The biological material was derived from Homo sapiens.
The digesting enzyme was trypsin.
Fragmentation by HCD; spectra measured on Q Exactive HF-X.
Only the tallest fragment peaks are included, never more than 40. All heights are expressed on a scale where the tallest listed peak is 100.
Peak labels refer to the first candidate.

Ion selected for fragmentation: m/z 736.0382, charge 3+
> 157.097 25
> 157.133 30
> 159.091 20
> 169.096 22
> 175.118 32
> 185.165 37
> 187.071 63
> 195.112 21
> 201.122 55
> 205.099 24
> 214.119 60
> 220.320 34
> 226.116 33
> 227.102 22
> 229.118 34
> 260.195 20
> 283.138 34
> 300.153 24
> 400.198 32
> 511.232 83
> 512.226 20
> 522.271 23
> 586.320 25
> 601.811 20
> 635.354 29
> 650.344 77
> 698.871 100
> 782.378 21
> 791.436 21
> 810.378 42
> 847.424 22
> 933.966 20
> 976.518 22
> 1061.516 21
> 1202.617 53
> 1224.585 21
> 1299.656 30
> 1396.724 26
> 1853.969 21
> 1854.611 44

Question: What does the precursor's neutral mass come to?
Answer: 2205.093 Da [(m/z − 1.00728) × 3].

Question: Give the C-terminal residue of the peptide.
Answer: That is lysine (K).

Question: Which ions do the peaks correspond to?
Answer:
260.195 → y2
522.271 → y4
635.354 → y5
791.436 → y7
976.518 → y9
1202.617 → y11
601.811 → y11^2
1299.656 → y12
650.344 → y12^2
1396.724 → y13
698.871 → y13^2
187.071 → b2
300.153 → b3
810.378 → b8
782.378 → a8
157.097 → internal GV
195.112 → internal PP
226.116 → internal PQ
227.102 → internal PE
283.138 → internal GPQ
511.232 → internal PMGPQ

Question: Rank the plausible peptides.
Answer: EGLPMGPQPPPEANGVIMMLK
Reliability: very strong, 99%
Next best: none in contention

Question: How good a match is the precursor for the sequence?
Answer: Calc. m/z 736.0405, error -3.1 ppm.

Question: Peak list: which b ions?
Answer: b2, b3 and b8.